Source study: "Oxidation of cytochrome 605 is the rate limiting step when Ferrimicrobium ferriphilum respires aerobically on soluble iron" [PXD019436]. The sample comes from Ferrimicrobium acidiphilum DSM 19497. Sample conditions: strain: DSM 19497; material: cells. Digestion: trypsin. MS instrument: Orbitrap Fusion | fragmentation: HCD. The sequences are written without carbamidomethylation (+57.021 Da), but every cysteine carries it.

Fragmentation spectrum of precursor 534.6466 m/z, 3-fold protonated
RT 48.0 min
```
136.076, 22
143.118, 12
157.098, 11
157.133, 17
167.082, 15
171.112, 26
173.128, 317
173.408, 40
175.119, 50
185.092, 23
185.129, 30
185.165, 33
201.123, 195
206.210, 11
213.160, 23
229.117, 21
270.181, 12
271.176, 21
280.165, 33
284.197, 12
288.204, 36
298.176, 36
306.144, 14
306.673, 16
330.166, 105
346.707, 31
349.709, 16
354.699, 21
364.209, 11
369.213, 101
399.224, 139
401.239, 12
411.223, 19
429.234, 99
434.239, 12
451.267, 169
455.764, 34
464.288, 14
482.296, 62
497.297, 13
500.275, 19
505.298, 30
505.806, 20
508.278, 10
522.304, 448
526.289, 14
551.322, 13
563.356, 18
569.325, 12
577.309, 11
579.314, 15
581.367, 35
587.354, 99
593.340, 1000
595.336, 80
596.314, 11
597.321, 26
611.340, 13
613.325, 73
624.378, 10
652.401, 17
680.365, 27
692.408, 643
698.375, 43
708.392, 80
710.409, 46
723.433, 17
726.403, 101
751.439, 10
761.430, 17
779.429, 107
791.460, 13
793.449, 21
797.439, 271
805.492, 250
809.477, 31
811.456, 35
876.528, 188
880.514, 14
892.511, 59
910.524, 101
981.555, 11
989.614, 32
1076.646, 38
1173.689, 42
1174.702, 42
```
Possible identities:
* TVEVPSIALVAAYLR (confidence 0.99)
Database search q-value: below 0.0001
Protein's organism: Ferrimicrobium acidiphilum
Annotation:
ion	m/z
Y immonium	136.076
int(VA-CO)	143.118
int(PS-CO)	157.098
int(IA-CO)	157.133
int(PS-H2O)	167.082
int(VA)	171.112
a2	173.128
y1	175.119
int(PS)	185.092
int(IA)	185.129
int(LV-CO)	185.165
b2	201.123
int(LV)	213.160
int(VE)	229.117
y2-NH3	271.176
int(PSI-H2O)	280.165
int(ALV)	284.197
y2	288.204
int(PSI)	298.176
int(AAY)	306.144
b3	330.166
y6++	346.707
int(PSIA)	369.213
a4	401.239
b4-H2O	411.223
b4	429.234
y3-NH3	434.239
y3	451.267
int(PSIAL)	482.296
b5-H2O	508.278
y4	522.304
b5	526.289
int(PSIALV)	581.367
y11++	587.354
y5	593.340
b6	613.325
y6	692.408
b7-H2O	708.392
b7	726.403
b8-H2O	779.429
b8	797.439
y7	805.492
y8	876.528
b9-H2O	892.511
b9	910.524
y9	989.614
y10	1076.646
y11	1173.689
y11 13C	1174.702